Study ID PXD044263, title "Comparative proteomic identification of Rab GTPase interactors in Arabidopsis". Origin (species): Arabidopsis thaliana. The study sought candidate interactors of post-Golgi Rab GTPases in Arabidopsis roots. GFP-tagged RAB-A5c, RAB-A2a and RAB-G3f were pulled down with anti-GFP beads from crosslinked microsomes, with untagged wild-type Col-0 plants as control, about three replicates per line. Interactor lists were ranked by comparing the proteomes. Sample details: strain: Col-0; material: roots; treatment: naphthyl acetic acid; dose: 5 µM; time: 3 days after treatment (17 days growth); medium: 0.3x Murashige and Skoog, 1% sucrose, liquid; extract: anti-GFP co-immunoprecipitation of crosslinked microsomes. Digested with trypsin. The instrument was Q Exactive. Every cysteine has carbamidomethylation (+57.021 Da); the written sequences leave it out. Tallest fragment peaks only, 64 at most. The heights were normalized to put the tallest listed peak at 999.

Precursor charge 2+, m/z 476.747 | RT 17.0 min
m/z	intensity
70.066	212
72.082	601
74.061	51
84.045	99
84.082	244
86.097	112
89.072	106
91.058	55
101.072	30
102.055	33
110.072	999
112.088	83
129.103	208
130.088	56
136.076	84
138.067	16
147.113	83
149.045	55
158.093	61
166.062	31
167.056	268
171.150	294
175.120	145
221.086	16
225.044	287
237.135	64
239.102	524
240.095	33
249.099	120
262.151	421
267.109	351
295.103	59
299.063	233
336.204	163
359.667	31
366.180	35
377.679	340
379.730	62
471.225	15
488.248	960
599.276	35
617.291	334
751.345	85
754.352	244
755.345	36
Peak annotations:
175.120,y1 +R
262.151,y2 +S
488.248,y4 +PE
617.291,y5 +E
754.352,y6 +H
377.679,y6^2
336.204,b3 +VVH
158.093,y1-NH3
471.225,y4-NH3
599.276,y5-H2O
171.150,a2
237.135,int VH
249.099,int HE-H2O
267.109,int HE
366.180,int VHE
70.066,immonium P
72.082,immonium V
84.045,immonium E-H2O
102.055,immonium E
110.072,immonium H
112.088,immonium R-NH3
Rank 1: VVHEPESR
Certainty: 99%
PTMs: none
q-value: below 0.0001
Residues whose order the peaks leave open: P5-E6